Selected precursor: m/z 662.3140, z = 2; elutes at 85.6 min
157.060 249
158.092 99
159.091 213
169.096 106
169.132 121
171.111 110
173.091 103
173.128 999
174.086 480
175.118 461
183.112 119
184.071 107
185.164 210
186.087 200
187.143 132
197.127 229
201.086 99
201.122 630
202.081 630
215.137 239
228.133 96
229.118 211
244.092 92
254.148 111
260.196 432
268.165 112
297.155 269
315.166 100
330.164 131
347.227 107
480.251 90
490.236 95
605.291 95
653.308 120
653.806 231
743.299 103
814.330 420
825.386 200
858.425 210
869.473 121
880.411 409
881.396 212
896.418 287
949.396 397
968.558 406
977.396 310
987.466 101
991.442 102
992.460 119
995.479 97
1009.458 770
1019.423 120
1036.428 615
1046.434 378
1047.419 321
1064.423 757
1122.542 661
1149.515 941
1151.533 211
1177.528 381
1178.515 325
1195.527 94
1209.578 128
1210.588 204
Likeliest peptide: NSLENYAYSLK + a sodium ion in place of a proton (+21.982 Da) (site open), probable
Peak assignments:
ion	m/z
int(SL-CO)	173.13
a2+	174.09
int(SL-H2O)	183.11
b2-H2O+	184.07
int(SL)	201.12
b2+	202.08
y2+	260.20
b3-H2O+	297.16
b3+	315.17
y3+	347.23
y10++	605.29
p-H2O++	653.31
p-NH3++	653.81
b6+	743.30
b7+	814.33
y7+	858.43
a8+	949.40
b8+	977.40
y8-H2O+	991.44
y8+	1009.46
a9+	1036.43
b9-H2O+	1046.43
b9-NH3+	1047.42
b9+	1064.42
y9+	1122.54
a10+	1149.52
b10+	1177.53
y10+	1209.58

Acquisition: Proteins were proteolysed with trypsin. Note that the data were acquired on Q Exactive with HCD fragmentation.